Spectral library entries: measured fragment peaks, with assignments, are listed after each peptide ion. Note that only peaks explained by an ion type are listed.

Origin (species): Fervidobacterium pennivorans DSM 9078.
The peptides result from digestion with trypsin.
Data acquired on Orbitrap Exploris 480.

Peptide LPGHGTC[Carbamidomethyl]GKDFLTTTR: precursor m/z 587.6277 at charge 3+
120.080   13 Imm-F
175.119   29 y1
183.148   26 a2
211.143   14 b2
292.139   17 internal PGH
377.213   23 y3
478.259   90 y4
498.573   40 y13³⁺
512.234   12 b10²⁺
517.583   12 y14³⁺
517.916   14 y14³⁺+i
549.933   100 y15³⁺
591.346   60 y5
669.826   16 y12-H2O²⁺
678.829   55 y12²⁺
738.415   72 y6
747.359   29 y13²⁺
775.871   56 y14²⁺
824.394   49 y15²⁺
853.437   90 y7
1038.555   14 y9
1356.647   19 y12
Confidence in the match: 0.99